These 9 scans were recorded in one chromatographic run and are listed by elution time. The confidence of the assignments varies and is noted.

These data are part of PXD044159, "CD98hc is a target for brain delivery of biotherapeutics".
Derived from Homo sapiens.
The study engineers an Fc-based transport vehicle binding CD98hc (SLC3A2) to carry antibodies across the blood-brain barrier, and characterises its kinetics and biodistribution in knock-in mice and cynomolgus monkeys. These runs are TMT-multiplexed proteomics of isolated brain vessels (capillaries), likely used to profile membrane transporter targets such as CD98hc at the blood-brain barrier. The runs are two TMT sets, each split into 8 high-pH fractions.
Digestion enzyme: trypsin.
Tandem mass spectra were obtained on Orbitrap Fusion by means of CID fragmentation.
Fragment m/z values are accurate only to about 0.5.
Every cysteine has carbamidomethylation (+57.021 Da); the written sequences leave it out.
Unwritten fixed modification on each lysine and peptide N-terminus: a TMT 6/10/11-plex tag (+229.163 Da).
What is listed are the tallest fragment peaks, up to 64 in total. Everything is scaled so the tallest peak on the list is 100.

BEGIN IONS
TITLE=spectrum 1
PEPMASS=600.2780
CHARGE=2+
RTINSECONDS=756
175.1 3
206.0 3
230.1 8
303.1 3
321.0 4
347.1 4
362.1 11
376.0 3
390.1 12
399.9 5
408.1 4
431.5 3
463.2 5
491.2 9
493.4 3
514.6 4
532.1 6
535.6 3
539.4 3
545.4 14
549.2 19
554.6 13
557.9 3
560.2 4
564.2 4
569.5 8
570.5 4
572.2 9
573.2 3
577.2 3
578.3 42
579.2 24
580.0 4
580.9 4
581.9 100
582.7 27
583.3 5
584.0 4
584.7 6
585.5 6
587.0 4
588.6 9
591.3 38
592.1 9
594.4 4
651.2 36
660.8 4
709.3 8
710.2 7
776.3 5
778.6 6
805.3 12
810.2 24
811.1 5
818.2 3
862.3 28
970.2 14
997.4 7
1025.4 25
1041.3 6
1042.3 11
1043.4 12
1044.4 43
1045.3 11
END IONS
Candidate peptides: {"CTCPGGYR": 0.90}
Identified fragments: y1+ = 175.1 | y5+ = 549.2 | y6+ = 709.3 | y7+ = 810.2 | b1+ = 390.1 | b2+ = 491.2 | b3+ = 651.2 | b5+ = 805.3 | b6+ = 862.3 | b7+ = 1025.4 | y5-NH3+ = 532.1 | a1+ = 362.1 | a2+ = 463.2 | a7+ = 997.4 | parent-H2O++ = 591.3 | y7+ isotope = 811.1

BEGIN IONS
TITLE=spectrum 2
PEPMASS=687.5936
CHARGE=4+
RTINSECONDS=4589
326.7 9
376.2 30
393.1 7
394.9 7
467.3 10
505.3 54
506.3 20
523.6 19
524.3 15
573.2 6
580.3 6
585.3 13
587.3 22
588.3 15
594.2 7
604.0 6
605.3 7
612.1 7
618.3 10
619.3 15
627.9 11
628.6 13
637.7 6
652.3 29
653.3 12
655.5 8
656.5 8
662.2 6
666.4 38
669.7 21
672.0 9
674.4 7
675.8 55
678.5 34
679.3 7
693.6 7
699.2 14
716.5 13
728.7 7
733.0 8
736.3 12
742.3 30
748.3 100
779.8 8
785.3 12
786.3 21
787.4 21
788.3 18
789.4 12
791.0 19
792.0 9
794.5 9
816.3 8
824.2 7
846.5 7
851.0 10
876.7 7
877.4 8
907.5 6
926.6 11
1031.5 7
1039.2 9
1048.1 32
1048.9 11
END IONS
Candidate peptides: not identified

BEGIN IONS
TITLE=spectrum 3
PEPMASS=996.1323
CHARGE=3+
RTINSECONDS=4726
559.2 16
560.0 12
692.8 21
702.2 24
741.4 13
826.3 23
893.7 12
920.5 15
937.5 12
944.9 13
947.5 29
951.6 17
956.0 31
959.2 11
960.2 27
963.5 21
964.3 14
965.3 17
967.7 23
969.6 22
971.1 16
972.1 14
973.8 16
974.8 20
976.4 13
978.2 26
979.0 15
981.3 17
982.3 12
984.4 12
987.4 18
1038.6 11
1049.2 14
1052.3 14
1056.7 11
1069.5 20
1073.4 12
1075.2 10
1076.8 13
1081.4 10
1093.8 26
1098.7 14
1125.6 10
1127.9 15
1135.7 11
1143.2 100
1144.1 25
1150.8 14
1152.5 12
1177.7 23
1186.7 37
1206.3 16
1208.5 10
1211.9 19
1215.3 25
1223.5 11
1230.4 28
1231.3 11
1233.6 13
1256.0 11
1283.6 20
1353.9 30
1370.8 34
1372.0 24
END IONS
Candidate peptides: unassigned

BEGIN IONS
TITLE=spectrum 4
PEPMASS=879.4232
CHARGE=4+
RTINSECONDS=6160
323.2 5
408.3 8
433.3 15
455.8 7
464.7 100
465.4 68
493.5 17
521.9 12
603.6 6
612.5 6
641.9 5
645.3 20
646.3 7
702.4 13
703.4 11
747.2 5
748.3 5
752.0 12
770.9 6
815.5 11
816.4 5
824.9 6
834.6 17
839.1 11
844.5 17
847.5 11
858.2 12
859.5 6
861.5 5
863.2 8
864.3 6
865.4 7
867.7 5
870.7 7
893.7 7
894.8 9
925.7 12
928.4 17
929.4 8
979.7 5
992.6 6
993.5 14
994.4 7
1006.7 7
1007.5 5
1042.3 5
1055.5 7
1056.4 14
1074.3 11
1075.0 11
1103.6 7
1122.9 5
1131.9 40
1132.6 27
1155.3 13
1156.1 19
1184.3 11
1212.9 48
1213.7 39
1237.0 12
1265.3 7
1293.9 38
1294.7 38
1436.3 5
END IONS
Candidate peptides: no peptide assigned

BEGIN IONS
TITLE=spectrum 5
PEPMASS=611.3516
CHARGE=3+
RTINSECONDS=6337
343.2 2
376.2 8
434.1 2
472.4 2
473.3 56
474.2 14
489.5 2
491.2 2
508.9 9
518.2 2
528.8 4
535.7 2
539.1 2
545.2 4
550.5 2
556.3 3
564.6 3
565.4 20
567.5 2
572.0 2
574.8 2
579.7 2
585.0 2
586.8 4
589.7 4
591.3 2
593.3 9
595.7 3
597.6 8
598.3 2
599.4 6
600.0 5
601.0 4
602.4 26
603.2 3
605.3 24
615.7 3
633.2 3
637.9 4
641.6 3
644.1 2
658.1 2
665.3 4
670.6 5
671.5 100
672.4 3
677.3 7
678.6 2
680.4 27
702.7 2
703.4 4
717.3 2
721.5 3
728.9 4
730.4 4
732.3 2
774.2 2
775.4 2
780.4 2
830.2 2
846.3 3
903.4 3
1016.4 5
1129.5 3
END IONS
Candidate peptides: {"LQTSDELLTEPK": 0.99}
Identified fragments: y1+ = 376.2 | y2+ = 473.3 | y3+ = 602.4 | y4+ = 703.4 | b1+ = 343.2 | b6+ = 903.4 | b7+ = 1016.4 | b7++ = 508.9 | b8+ = 1129.5 | b8++ = 565.4 | b10++ = 680.4 | b10-H2O++ = 671.5 | parent-H2O+++ = 605.3 | y2+ isotope = 474.2 | y3+ isotope = 603.2

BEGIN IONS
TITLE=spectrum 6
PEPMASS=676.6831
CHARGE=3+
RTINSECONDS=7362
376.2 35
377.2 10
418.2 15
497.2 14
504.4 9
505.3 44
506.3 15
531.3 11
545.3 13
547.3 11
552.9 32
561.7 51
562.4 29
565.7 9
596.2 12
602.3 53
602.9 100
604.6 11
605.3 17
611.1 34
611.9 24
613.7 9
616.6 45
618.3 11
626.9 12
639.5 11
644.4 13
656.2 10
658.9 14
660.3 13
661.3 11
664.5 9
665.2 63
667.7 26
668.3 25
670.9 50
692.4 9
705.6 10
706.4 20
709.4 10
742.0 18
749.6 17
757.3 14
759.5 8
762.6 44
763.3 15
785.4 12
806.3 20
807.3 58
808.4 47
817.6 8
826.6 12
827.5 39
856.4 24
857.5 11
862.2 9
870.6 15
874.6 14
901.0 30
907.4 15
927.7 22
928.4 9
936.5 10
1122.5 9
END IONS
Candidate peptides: {"YQESLGNTVFELENR": 0.60, "EEQFNMLSSDLEK": 0.20}
Identified fragments, taking the likeliest candidate: y3+ = 418.2 | y4+ = 531.3 | y5+ = 660.3 | y6+ = 807.3 | y8++ = 504.4 | b6+ = 907.4 | b8+ = 1122.5 | b9++ = 611.1 | b11++ = 749.6 | b13++ = 870.6 | b14++ = 927.7 | b9-H2O++ = 602.3 | y9++ or b8++ = 561.7 | parent-H2O+++ = 670.9

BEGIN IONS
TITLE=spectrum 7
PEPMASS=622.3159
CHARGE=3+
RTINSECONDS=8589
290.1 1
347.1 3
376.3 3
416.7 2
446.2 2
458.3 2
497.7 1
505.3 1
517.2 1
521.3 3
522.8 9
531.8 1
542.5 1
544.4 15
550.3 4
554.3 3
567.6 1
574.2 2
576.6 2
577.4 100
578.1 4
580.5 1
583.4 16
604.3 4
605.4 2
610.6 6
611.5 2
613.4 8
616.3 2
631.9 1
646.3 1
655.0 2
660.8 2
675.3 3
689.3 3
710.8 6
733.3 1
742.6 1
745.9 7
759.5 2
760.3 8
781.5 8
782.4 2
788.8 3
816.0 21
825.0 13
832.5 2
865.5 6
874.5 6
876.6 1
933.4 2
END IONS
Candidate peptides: none found

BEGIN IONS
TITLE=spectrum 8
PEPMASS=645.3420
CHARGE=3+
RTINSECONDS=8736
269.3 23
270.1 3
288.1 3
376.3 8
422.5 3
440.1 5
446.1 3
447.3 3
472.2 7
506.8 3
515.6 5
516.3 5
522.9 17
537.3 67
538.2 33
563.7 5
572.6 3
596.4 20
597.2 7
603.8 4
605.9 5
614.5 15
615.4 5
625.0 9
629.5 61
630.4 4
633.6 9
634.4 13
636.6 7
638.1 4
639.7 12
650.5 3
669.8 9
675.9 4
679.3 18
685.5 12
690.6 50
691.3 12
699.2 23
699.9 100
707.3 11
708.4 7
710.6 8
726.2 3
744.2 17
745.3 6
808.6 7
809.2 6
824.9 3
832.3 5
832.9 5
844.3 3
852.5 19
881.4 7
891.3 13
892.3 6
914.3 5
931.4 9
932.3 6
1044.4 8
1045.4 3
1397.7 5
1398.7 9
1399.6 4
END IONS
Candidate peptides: not identified

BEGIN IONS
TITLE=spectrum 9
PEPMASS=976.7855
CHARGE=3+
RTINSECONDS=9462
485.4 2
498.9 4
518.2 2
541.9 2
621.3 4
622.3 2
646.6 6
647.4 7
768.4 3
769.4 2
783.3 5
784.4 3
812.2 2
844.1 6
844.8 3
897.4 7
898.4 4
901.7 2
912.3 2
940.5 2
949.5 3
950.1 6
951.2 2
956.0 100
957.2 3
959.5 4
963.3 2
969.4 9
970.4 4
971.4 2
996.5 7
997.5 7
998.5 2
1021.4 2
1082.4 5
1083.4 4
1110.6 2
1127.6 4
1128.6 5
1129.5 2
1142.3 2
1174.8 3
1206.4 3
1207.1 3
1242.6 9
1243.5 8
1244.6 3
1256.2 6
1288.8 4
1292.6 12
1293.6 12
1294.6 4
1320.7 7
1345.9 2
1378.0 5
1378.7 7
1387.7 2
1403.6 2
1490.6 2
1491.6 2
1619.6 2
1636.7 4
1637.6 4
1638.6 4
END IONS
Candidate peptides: {"DYIFEVMDCSM(+15.99)PLIGEHQVEDR": 0.99}
Identified fragments: y4+ = 518.2 | y6+ = 783.3 | y7+ = 912.3 | y8+ = 969.4 | y9+ = 1082.4 | y11+ = 1292.6 | b3+ = 621.3 | b4+ = 768.4 | b5+ = 897.4 | b6+ = 996.5 | b7+ = 1127.6 | b8+ = 1242.6 | b11+ = 1636.7 | b3+ isotope = 622.3 | y6+ isotope = 784.4 | b5+ isotope = 898.4 | y8+ isotope = 970.4 | y9+ isotope = 1083.4 | b8+ isotope = 1243.5 | b11+ isotope = 1637.6